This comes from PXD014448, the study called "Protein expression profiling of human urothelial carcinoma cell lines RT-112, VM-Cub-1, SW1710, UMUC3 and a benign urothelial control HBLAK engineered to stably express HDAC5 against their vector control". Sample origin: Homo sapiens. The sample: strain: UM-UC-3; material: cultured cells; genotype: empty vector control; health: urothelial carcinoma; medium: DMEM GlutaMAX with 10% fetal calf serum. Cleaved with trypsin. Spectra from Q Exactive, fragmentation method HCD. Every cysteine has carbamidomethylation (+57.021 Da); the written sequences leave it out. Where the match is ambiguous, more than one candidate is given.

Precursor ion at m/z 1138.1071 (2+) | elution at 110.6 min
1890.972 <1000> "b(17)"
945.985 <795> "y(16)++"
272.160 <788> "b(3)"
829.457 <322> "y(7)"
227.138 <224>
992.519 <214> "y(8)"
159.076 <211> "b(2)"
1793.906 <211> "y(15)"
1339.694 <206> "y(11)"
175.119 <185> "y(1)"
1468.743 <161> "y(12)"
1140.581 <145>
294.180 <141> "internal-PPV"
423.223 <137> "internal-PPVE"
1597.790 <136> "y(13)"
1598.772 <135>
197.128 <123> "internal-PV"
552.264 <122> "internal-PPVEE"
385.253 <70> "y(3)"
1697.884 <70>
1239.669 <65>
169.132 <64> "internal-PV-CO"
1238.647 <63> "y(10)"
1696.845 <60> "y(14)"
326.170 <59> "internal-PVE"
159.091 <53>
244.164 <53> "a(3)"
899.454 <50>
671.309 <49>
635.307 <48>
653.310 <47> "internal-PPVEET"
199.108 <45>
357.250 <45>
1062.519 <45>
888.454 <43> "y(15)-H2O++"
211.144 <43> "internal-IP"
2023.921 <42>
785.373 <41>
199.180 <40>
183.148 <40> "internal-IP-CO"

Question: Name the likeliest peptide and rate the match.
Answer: SALIPPVEETVFYPSPYPIR
Posterior probability: 99%

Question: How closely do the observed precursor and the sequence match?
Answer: With a calculated m/z of 1138.1041, the error comes to +2.6 ppm.

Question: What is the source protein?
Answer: Presenilin-associated rhomboid-like protein, mitochondrial (PARL, Q9H300), residues 77 to 96.

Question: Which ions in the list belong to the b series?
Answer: b2, b3 and b17.